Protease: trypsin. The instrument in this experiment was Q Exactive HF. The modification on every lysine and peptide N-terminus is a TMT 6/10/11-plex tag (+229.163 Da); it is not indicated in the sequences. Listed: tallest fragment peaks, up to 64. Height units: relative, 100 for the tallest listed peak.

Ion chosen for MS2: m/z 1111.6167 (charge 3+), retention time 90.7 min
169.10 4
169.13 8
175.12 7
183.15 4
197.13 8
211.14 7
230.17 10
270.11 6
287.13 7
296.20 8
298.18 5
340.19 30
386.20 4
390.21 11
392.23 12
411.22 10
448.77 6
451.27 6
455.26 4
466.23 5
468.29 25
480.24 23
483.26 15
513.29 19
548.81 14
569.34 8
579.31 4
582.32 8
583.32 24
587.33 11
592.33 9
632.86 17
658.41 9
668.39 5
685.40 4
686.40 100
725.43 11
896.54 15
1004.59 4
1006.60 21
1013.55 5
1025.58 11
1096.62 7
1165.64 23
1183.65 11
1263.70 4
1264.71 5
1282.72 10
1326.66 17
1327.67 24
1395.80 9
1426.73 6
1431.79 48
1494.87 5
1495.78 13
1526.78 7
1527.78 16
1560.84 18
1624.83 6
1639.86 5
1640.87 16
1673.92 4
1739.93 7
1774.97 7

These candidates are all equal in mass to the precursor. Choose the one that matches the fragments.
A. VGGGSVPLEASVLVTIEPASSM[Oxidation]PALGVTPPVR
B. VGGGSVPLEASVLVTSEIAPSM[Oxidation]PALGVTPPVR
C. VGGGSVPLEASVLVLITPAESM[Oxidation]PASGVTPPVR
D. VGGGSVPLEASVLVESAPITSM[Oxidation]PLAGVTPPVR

Option A.

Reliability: 99%
Ions assigned: 686.40 (b6); 1431.79 (y15-CH4SO); 340.19 (internal PLE); 468.29 (y4); 1165.64 (b11-H2O); 1006.60 (y10); 1560.84 (y16-CH4SO); 896.54 (b8); 1495.78 (y15); 587.33 (b5); 1183.65 (b11); 725.43 (y7); 1025.58 (b9); 411.22 (internal PLEA); 230.17 (cleaved tag); 1282.72 (b12); 658.41 (a6); 1395.80 (b13); 569.34 (y5); 1774.97 (y18-CH4SO); 175.12 (y1); 1096.62 (b10); 451.27 (y4-NH3); 1624.83 (y16); 1264.71 (b12-H2O); 298.18 (internal VTP); 668.39 (b6-H2O); 1494.87 (b14); 1263.70 (y13-CH4SO); 1673.92 (y17-CH4SO)